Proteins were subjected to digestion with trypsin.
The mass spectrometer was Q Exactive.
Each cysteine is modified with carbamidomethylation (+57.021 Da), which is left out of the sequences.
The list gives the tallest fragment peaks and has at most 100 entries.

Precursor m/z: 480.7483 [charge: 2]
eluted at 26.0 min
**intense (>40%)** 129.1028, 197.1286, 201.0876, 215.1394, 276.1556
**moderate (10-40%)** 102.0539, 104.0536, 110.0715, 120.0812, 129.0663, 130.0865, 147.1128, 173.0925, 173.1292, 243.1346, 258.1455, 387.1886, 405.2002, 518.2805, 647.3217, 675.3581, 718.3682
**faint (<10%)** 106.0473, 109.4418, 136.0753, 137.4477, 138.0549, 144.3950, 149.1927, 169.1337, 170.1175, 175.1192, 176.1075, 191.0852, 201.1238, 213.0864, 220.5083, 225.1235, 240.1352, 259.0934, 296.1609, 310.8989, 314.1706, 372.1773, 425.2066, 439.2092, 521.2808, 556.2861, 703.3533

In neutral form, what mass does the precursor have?
959.482 Da = 2 × (m/z − 1.00728).

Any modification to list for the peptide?
Nope.

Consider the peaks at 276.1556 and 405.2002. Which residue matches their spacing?
The residue mass of glutamate (E) is 129.0426, which matches the gap of 129.0446.

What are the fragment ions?
147.1128: y1 +K
276.1556: y2 +E
405.2002: y3 +E
518.2805: y4 +I
647.3217: y5 +E
718.3682: y6 +A
243.1346: b2 +EI
314.1706: b3 +A
129.1028: y1-H2O
130.0865: y1-NH3
258.1455: y2-H2O
387.1886: y3-H2O
225.1235: b2-H2O
296.1609: b3-H2O
425.2066: b4-H2O
102.0539: a1
215.1394: a2
173.0925: internal AE-CO
201.0876: internal AE
259.0934: internal EE
372.1773: internal EIE

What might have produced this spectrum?
EIAEIEEK 99%

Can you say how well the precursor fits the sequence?
The mass error is +0.9 ppm, as the calculated m/z is 480.7478.

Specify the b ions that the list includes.
b2 and b3.

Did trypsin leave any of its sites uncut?
Missed cleavages: none.

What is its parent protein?
Heptaprenyl diphosphate synthase component II (TPE_1244, S6A8F5, Treponema pedis), residues 285 to 292.